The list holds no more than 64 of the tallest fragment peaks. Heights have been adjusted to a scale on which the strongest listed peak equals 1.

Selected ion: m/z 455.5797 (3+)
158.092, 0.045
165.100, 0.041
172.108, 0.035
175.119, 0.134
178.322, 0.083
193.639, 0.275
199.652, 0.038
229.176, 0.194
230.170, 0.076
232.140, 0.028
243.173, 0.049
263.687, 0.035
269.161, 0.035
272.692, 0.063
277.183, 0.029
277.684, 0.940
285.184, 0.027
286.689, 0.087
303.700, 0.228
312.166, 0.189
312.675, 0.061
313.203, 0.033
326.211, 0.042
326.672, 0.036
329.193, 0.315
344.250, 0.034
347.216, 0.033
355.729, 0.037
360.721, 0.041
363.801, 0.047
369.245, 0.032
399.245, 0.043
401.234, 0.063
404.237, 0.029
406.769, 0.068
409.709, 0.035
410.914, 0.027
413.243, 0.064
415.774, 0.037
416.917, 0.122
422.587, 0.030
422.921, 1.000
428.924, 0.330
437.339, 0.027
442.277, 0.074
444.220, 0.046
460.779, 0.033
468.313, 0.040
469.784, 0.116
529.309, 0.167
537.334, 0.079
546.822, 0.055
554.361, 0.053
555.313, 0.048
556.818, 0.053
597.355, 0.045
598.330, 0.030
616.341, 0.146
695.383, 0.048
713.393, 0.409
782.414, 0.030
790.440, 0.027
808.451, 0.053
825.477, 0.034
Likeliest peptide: [+229.1629]-RVS[+79.9663]PSSLPGR, high, 99%
Mods: a TMT 6/10/11-plex tag on the N-terminus and phosphorylation on S3; Molecular formula: C52[13C]4H99N17[15N]O19P; Backbone bonds with an ion: 9 of 9; Neutral mass: 1363.717 Da
Annotation: y1 = 175.119, y2 = 232.140, y3 = 329.193, y3++ = 165.100, y4 = 442.277, y5 = 529.309, y6 = 616.341, y7 = 713.393, b1++ = 193.639, b2++ = 243.173, b3++ = 326.672, y1-NH3 = 158.092, y3-NH3 = 312.166, y6-H2O = 598.330, y7-H2O = 695.383, y8-H3PO4 = 782.414, b2-NH3 = 468.313, b3-H3PO4 = 554.361, b3-H3PO4++ = 277.684, b4-H3PO4++ = 326.211, b5-H2O++ = 409.709, b6-H3PO4 = 825.477, b6-H3PO4++ = 413.243, b7-H3PO4++ = 469.784, b9-H3PO4++ = 546.822, parent-H3PO4+++ = 422.921, cleaved tag = 230.170

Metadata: The sample is from Mus musculus. Sample details: strain: C57BL/6J; material: quadriceps muscle; extract: TiO2 phosphopeptide enrichment (acetyl-lysine flow-through); sex: male; mixed groups: young, aged, aged + Corylin, pooled reference. The proteins were cleaved with trypsin. The peptides were measured on Orbitrap Fusion Lumos.